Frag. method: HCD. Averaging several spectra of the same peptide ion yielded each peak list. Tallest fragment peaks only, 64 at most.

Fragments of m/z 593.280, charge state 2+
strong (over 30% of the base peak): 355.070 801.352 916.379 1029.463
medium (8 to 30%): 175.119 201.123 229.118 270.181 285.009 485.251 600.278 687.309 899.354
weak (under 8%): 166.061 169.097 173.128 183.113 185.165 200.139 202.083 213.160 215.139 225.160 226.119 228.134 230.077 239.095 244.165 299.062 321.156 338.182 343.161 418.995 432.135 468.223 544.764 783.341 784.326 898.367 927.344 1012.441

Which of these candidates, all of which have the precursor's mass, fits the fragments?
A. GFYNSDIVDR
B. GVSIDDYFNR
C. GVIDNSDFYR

It's C: GVIDNSDFYR.

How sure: 0.99
Matched peaks: 175.12 y1 | 185.17 internal VI-CO | 201.12 internal ID-CO | 202.08 internal NS | 213.16 internal VI | 229.12 internal ID | 230.08 internal DN | 270.18 b3 | 321.16 y2-NH3 | 338.18 y2 | 343.16 internal IDN | 432.14 internal DNSD | 468.22 y3-NH3 | 485.25 y3 | 600.28 y4 | 687.31 y5 | 783.34 y6-H2O | 784.33 y6-NH3 | 801.35 y6 | 898.37 y7-H2O | 899.35 y7-NH3 | 916.38 y7 | 1012.44 y8-NH3 | 1029.46 y8